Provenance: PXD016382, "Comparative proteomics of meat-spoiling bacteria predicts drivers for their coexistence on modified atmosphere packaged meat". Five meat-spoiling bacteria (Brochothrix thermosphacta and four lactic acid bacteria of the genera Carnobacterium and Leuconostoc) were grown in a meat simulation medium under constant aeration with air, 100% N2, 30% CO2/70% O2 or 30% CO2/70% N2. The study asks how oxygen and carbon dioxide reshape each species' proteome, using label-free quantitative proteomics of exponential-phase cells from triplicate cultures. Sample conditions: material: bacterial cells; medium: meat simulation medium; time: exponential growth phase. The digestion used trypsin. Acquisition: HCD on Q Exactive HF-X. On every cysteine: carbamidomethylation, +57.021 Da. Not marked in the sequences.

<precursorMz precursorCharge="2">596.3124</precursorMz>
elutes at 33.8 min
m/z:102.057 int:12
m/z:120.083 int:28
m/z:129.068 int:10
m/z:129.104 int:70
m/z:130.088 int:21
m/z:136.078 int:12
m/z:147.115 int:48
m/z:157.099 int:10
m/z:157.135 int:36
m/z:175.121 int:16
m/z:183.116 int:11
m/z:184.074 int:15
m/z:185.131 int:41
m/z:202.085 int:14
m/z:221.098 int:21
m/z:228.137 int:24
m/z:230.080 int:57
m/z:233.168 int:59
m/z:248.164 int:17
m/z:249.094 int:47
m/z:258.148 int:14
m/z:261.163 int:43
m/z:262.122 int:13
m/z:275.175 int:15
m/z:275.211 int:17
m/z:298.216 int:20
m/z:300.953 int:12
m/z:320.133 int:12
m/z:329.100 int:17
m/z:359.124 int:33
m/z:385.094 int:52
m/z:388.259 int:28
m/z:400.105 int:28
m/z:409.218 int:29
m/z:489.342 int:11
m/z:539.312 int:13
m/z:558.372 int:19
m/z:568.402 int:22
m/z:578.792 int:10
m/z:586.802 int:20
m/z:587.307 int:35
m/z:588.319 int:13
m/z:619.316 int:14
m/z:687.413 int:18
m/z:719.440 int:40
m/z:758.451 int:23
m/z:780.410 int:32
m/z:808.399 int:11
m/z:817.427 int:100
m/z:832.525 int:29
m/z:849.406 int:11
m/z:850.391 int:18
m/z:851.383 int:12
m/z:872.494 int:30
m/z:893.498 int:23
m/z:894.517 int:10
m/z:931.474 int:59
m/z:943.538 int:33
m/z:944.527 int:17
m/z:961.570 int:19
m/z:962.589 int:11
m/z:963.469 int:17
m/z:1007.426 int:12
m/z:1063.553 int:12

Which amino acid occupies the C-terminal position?
Lysine, symbol K.

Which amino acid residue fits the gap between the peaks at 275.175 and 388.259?
The gap equals 113.084 and corresponds to leucine or isoleucine (L/I), which has a residue mass of 113.084.

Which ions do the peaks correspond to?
[(147.115, "y1"), (275.175, "y2"), (388.259, "y3"), (558.372, "y5"), (687.413, "y6"), (758.451, "y7"), (872.494, "y8"), (943.538, "y9"), (249.094, "b2"), (320.133, "b3"), (129.104, "y1-H2O"), (130.088, "y1-NH3"), (258.148, "y2-NH3"), (221.098, "a2"), (587.307, "p-H2O²⁺"), (102.057, "Imm-E")]

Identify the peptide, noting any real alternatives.
M(ox)TANAEAVLQK
Reliability: 0.99
Probably mixed in: NDELTETLKK [z=2] - b2 230.080, y2 275.211, b3 359.124, y4 489.342, y6 719.440, y7 832.525, y8 961.570